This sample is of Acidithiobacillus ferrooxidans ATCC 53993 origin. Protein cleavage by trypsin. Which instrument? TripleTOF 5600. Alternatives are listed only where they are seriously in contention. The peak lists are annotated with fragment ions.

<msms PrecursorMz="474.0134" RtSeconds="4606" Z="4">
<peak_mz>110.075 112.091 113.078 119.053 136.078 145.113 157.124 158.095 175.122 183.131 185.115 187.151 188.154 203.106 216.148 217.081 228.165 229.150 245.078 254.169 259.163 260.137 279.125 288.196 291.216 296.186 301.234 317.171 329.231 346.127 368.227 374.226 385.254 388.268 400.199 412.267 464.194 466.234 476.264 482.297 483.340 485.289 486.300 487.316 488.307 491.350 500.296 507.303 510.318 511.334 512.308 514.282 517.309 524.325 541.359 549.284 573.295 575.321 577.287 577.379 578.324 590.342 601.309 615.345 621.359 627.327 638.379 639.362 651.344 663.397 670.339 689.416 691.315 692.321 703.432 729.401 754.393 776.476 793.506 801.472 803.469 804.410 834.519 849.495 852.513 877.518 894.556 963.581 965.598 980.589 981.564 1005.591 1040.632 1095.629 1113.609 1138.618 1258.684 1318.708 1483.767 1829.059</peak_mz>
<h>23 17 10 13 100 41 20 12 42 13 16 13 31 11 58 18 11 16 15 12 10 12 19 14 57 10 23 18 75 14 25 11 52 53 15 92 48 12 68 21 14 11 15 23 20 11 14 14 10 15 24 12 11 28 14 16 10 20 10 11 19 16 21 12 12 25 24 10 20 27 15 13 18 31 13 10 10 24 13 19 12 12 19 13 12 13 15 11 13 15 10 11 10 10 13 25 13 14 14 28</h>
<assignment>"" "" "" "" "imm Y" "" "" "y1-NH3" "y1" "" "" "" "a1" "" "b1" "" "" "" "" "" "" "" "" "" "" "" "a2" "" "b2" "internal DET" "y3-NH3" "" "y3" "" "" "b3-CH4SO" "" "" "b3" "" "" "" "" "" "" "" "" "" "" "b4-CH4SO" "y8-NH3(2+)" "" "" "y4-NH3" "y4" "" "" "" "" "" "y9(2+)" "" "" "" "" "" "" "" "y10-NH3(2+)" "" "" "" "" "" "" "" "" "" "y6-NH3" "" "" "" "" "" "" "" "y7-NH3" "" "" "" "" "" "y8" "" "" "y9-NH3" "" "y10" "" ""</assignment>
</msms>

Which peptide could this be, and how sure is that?
[iTRAQ4plex]-ALM[Oxidation]VYDETLRRPLR (0.99)